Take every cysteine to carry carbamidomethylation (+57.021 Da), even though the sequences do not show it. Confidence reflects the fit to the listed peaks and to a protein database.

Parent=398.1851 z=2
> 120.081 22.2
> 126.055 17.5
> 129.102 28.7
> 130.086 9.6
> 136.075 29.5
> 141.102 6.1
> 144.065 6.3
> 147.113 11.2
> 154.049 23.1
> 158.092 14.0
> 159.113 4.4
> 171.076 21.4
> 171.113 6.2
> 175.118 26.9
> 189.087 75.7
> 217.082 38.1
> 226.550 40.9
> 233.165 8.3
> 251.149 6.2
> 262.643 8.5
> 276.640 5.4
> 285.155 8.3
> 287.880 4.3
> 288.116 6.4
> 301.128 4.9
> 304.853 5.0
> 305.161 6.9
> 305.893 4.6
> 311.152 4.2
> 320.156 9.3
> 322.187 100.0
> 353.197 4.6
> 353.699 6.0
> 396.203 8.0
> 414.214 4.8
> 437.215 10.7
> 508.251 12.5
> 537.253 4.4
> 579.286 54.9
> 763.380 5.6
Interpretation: SEAADFR
Estimated confidence: 99%
Mods: none
Calculated monoisotopic mass: 794.3559 Da
Precursor mass error: -0.3 ppm
Share of listed intensity explained: 55%
Bonds covered: 5 of 6
Observed mass: 794.356 Da
Stretches of unproven order: S1-E2
Fragment annotation: {"imm F": 120.08, "y1-NH3": 158.09, "y1": 175.12, "a2": 189.09, "b2": 217.08, "b3": 288.12, "y2-NH3": 305.16, "y2": 322.19, "y3": 437.22, "y4": 508.25, "y5": 579.29}

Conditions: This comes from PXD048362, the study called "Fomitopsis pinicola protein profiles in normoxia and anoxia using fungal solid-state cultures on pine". In terms of species, the sample is from Fomitopsis pinicola. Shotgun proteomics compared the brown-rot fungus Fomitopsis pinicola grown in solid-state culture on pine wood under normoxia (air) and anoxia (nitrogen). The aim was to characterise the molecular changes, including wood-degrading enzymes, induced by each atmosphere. Digestion enzyme: trypsin. The peptides were measured on Orbitrap Exploris 480.